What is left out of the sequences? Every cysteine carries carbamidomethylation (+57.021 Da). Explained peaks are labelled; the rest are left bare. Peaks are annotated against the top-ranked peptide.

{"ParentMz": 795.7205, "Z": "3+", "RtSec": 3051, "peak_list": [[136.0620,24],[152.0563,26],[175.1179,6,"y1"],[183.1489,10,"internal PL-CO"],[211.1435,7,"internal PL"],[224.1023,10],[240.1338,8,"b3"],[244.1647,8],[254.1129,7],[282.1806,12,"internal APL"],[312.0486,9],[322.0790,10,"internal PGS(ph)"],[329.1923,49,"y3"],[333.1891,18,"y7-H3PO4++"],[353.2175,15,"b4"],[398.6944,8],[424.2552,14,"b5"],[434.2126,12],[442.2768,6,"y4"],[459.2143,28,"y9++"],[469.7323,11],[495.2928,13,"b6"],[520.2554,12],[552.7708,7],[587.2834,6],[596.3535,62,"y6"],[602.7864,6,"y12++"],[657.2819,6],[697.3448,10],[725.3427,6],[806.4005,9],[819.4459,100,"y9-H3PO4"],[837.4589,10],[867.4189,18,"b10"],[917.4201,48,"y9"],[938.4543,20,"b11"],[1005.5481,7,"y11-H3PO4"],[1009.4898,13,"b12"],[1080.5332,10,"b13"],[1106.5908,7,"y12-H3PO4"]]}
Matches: {"AAPLAAGGEEAAATTSVPGS(ph)PGLPGR": "99%"}
Modifications: phosphorylation on S20 | Chemical formula: C98H162N29O38P | Error: +1.0 ppm | Neutral mass: 2384.140 Da | Specificity: one end was not made by the enzyme

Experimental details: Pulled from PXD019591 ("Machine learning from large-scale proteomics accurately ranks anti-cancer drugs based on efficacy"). The sample under study is from Homo sapiens. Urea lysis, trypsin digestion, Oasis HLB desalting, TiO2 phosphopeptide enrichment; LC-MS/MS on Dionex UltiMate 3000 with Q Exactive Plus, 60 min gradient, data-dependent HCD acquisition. The sample: material: cancer cell line. Digested with trypsin. The mass spectrometer was Q Exactive Plus.